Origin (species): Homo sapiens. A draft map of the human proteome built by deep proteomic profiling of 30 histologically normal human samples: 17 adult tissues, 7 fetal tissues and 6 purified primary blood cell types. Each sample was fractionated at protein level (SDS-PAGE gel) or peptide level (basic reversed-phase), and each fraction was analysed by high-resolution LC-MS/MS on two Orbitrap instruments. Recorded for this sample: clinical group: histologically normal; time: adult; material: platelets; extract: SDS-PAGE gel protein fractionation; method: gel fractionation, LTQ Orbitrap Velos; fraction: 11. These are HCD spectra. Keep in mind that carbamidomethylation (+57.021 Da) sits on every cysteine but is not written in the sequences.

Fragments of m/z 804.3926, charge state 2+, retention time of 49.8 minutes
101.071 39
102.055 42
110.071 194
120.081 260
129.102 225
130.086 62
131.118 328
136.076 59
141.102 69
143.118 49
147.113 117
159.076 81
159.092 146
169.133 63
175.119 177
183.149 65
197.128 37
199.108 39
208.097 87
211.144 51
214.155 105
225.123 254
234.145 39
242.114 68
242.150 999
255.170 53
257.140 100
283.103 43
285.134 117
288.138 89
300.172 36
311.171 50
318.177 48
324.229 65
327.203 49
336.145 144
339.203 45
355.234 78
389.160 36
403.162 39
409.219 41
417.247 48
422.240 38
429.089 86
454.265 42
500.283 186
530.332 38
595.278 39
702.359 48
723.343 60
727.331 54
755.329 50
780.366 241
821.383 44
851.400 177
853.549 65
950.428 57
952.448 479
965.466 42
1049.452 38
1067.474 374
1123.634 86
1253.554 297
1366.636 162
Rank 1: IQIWDTAGQERYQ
Certainty: high, 99%
Alternatives: none in contention
Elemental formula: C71H106N20O23
Share of listed intensity explained: 49%
Bonds covered: 8 of 12
Organism: Homo sapiens
Order taken from the database: I1-Q2, E10-Q13
Labelled peaks: {"y4+": 595.28, "y5+": 723.34, "y6+": 780.37, "y7+": 851.40, "y8+": 952.45, "y9+": 1067.47, "y10+": 1253.55, "y11+": 1366.64, "b2+": 242.15, "b3+": 355.23, "b2-NH3+": 225.12, "a2+": 214.16, "int(IW)": 300.17, "int(WDT)": 403.16, "immonium Q": 101.07, "immonium E": 102.06, "immonium Y": 136.08, "immonium W": 159.09}